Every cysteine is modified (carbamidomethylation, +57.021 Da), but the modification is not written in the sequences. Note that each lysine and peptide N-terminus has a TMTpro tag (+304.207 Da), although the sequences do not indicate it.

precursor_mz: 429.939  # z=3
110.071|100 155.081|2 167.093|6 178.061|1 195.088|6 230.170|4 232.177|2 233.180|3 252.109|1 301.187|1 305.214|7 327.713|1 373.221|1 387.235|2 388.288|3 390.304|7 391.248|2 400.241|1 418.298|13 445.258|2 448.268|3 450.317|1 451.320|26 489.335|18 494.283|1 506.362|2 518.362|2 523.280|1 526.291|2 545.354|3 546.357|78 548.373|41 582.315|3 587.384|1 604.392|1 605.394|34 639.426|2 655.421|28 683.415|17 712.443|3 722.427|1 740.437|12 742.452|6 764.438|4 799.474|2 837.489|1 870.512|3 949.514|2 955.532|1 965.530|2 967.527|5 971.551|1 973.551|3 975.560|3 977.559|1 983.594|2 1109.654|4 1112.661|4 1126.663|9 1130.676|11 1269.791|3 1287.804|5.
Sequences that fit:
* LAGHGPK: very strong, 99%
Mods: only the fixed ones
Bonds covered: 6 of 6
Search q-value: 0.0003
Labelled peaks:
ion	m/z
immonium H	110.071
int GP	155.081
int GH-CO	167.093
int GH	195.088
int GHG	252.109
whole tag	305.214
a1	390.304
y5 2+	400.241
b1	418.298
y1	451.320
b2	489.335
a3	518.362
b3	546.357
y2	548.373
y3-H2O	587.384
y3	605.394
a4	655.421
b4	683.415
a5	712.443
b5-H2O	722.427
b5	740.437
y4	742.452
y5	799.474
b6	837.489
y6	870.512
prec	1287.804

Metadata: The sample is from Rattus norvegicus. Recorded for this sample: material: hippocampus; time: aged (70 weeks old at start); tmt mix: ethanol gavage and water gavage rats; fraction: 13. Peptides were generated by digestion with trypsin. For these measurements the instrument was Q Exactive HF.